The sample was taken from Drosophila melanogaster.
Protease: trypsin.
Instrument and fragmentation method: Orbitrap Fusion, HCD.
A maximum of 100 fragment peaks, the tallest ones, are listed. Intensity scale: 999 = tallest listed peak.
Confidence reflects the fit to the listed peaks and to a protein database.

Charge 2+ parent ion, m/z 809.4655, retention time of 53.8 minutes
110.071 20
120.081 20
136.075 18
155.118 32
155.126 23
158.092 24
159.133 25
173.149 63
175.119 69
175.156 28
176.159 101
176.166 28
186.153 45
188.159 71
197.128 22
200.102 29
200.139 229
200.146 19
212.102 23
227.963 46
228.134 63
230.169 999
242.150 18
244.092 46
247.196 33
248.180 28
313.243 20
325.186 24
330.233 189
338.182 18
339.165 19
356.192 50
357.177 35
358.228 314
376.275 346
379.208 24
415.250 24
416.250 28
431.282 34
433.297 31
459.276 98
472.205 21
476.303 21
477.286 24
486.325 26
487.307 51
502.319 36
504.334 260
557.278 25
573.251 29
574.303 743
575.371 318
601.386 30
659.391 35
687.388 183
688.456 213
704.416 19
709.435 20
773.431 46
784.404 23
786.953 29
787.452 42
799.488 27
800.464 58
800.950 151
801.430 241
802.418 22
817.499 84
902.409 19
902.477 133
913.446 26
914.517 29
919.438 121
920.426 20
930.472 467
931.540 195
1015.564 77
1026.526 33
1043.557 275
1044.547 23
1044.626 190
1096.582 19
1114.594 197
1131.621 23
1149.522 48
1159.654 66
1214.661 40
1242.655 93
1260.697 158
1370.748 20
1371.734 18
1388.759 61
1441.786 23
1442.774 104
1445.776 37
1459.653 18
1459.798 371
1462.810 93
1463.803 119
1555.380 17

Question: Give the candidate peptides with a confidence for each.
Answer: [TMT6plex]-QTDINELAQK[TMT6plex]
Probability: 99%

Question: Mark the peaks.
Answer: [(230.169, "intact tag"), (574.303, "b3"), (930.472, "b6"), (376.275, "y1"), (575.371, "y3"), (358.228, "b1"), (1043.557, "b7"), (504.334, "y2"), (801.430, "b5"), (200.139, "int(IN-CO)"), (688.456, "y4"), (1114.594, "b8"), (931.540, "y6"), (1044.626, "y7"), (330.233, "a1"), (687.388, "b4"), (1260.697, "y9"), (800.950, "prec-NH3²⁺"), (902.477, "a6"), (459.276, "b2"), (1242.655, "b9"), (817.499, "y5"), (1015.564, "a7"), (1159.654, "y8"), (228.134, "int(IN)"), (800.464, "prec-H2O²⁺"), (487.307, "y2-NH3"), (244.092, "int(NE)"), (773.431, "a5"), (1214.661, "a9"), (659.391, "a4"), (357.177, "int(INE)"), (431.282, "a2"), (1026.526, "b7-NH3"), (914.517, "y6-NH3"), (200.102, "int(AQ)"), (799.488, "y5-H2O"), (486.325, "y2-H2O"), (913.446, "b6-NH3"), (557.278, "b3-NH3"), (784.404, "b5-NH3"), (472.205, "int(DINE)"), (1096.582, "b8-H2O"), (339.165, "int(INE-H2O)")]

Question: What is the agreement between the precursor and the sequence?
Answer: m/z calculated: 809.4642. Resulting error: +1.6 ppm.

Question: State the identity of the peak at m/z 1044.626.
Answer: m/z 1044.626 corresponds to y7, i.e. the last 7 residues (INELAQK), charge 1+.

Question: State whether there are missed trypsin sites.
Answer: It has none.